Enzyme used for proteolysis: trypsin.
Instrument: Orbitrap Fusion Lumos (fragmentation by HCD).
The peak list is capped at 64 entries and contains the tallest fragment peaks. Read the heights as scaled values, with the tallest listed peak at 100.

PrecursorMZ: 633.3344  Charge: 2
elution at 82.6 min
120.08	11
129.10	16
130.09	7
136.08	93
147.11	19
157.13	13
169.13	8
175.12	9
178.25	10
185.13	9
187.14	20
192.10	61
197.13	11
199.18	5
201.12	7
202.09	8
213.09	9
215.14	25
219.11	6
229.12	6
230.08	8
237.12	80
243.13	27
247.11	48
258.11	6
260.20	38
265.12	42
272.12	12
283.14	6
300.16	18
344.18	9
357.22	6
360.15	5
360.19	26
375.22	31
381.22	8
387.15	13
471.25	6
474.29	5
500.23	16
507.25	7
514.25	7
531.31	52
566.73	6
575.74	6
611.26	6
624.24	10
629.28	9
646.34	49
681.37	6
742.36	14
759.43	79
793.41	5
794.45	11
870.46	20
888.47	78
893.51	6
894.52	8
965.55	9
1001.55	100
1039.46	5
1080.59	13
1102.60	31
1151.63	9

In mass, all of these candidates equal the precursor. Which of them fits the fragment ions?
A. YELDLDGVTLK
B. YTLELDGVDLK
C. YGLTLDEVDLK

Choice B, YTLELDGVDLK. Count the b and y ions that match: 3 for A, 12 for B and 5 for C.

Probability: 0.99
Identified fragments:
y1-H2O	129.10
y1-NH3	130.09
imm. Y	136.08
y1	147.11
int. TL-CO	187.14
int. TL-H2O	197.13
int. LD-CO	201.12
int. TL	215.14
int. LD	229.12
a2	237.12
int. LE	243.13
b2-H2O	247.11
y2	260.20
b2	265.12
int. DGV	272.12
int. TLE	344.18
b3-H2O	360.19
y3	375.22
int. DGVD	387.15
y4	474.29
b4	507.25
y5	531.31
y6	646.34
y7	759.43
y8-H2O	870.46
y8	888.47
y9	1001.55
y10	1102.60